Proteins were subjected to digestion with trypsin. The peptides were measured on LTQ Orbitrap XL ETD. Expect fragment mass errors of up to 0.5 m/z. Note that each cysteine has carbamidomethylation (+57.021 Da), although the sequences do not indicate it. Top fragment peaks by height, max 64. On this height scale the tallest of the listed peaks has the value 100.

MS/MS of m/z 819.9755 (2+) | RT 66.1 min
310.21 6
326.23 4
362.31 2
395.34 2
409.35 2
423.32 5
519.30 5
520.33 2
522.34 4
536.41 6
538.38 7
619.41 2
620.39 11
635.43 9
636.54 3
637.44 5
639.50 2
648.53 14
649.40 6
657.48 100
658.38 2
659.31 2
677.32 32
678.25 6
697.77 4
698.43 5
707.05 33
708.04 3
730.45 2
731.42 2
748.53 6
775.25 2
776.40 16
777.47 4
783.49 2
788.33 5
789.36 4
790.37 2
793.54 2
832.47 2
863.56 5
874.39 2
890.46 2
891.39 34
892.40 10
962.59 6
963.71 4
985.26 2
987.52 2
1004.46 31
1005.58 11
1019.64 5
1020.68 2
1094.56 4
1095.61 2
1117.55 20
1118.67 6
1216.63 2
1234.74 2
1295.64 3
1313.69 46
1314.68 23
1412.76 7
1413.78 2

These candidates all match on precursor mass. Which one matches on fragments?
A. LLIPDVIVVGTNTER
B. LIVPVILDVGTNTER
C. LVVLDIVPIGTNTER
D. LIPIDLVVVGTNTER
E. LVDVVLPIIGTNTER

B, LIVPVILDVGTNTER. Matched fragment ions of the b and y series: 10 for A, 21 for B, 8 for C, 11 for D and 9 for E.

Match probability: 0.99
Fragment ions:
326.23 → b3
395.34 → a4
423.32 → b4
519.30 → y4
522.34 → b5
620.39 → y5
635.43 → b6
636.54 → b6+i
648.53 → y12-H2O²⁺
657.48 → y12²⁺
659.31 → y6-H2O
677.32 → y6
678.25 → y6+i
707.05 → y13²⁺
748.53 → b7
776.40 → y7
777.47 → y7+i
863.56 → b8
874.39 → y8-NH3
891.39 → y8
892.40 → y8+i
962.59 → b9
963.71 → b9+i
1004.46 → y9
1005.58 → y9+i
1019.64 → b10
1020.68 → b10+i
1117.55 → y10
1118.67 → y10+i
1234.74 → b12
1295.64 → y12-H2O
1313.69 → y12
1314.68 → y12+i
1412.76 → y13
1413.78 → y13+i